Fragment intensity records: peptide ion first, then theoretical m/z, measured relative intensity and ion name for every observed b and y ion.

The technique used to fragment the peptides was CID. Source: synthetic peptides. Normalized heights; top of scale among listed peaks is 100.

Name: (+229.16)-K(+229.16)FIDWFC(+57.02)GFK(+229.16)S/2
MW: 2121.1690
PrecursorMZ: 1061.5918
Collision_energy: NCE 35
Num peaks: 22
463.31 5 y2
587.43 13 b1
610.38 2 y3
667.40 7 y4
728.40 2 b7(2+)
734.50 9 b2
756.91 2 b8(2+)
827.43 11 y5
830.44 3 b9(2+)
847.58 10 b3
962.61 100 b4
974.50 13 y6
1009.07 59 b10(2+)
1148.69 7 b5
1160.58 78 y7
1275.60 11 y8
1295.76 7 b6
1388.69 5 y9
1455.79 2 b7
1512.81 2 b8
1535.76 10 y10
1659.88 5 b9

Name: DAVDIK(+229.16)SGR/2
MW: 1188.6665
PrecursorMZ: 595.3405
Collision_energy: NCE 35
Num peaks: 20
175.12 7 y1
187.07 1 b2
286.14 3 b3
319.17 1 y3
338.72 3 y4(2+)
395.26 61 y5(2+)
401.17 8 b4
436.26 3 b6(2+)
452.77 6 y6(2+)
479.77 4 b7(2+)
502.31 6 y7(2+)
508.28 4 b8(2+)
514.25 17 b5
537.83 100 y8(2+)
676.43 3 y4
789.51 4 y5
871.51 3 b6
904.54 3 y6
958.54 1 b7
1015.56 16 b8

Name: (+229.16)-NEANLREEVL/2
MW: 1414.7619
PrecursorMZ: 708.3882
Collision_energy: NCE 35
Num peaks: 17
344.21 8 b1
464.26 22 b6(2+)
472.26 1 y8(2+)
473.26 22 b2
528.79 15 b7(2+)
544.29 7 b3
593.31 100 b8(2+)
642.84 69 b9(2+)
645.36 6 y5
658.34 16 b4
758.44 3 y6
771.42 15 b5
872.48 6 y7
927.52 1 b6
943.52 21 y8
1072.56 9 y9
1185.61 1 b8

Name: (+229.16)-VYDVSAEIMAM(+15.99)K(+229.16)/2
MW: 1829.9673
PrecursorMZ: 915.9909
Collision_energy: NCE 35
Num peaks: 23
329.24 12 b1
376.28 19 y1
492.30 12 b2
523.31 4 y2
594.35 8 y3
607.33 100 b3
670.34 4 y10(2+)
706.40 31 b4
725.39 12 y4
793.43 19 b5
838.47 23 y5
864.47 15 b6
967.52 8 y6
993.51 31 b7
1038.55 8 y7
1106.59 27 b8
1125.58 19 y8
1224.65 46 y9
1237.63 15 b9
1308.67 15 b10
1339.68 8 y10
1455.71 8 b11
1502.74 15 y11

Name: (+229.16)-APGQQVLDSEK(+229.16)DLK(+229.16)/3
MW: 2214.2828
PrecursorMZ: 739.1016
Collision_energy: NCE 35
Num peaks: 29
301.21 17 b1
302.70 3 y3(2+)
376.28 7 y1
455.28 2 b3
481.33 13 y4(2+)
489.36 38 y2
545.85 1 y5(2+)
583.34 3 b4
589.36 94 y6(2+)
604.39 5 y3
646.88 3 y7(2+)
703.42 12 y8(2+)
711.40 4 b5
752.95 4 y9(2+)
806.46 6 b11(2+)
810.47 4 b6
816.98 4 y10(2+)
863.97 58 b12(2+)
881.01 4 y11(2+)
909.52 2 y12(2+)
920.51 9 b13(2+)
923.55 3 b7
958.05 100 y13(2+)
961.64 2 y4
1038.58 27 b8
1090.69 1 y5
1177.72 4 y6
1254.65 2 b10
1292.75 2 y7

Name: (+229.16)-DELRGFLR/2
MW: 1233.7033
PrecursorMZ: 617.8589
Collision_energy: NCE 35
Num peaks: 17
175.12 2 y1
288.20 1 y2
345.20 39 b1
372.22 3 b4(2+)
381.24 14 y6(2+)
400.73 1 b5(2+)
435.27 1 y3
445.76 100 y7(2+)
474.24 31 b2
492.29 20 y4
530.80 21 b7(2+)
743.42 12 b4
761.48 19 y6
800.45 2 b5
890.52 26 y7
947.51 3 b6
1060.60 21 b7

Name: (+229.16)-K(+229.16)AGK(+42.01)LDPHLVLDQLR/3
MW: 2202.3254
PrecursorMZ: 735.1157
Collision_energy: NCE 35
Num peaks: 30
358.25 1 b3(2+)
416.26 13 y3
443.30 7 b4(2+)
497.30 7 y8(2+)
499.84 5 b5(2+)
531.29 5 y4
545.82 47 y9(2+)
557.36 100 b6(2+)
587.43 3 b1
603.34 1 y10(2+)
605.88 1 b7(2+)
644.37 9 y5
658.47 2 b2
659.88 4 y11(2+)
674.41 15 b8(2+)
743.44 18 y6
744.93 7 y12(2+)
773.44 1 y13(2+)
780.49 3 b10(2+)
837.03 2 b11(2+)
856.53 28 y7
885.59 3 b4
894.54 17 b12(2+)
958.57 5 b13(2+)
993.58 4 y8
998.68 3 b5
1015.11 4 b14(2+)
1090.64 41 y9
1113.70 60 b6
1205.66 1 y10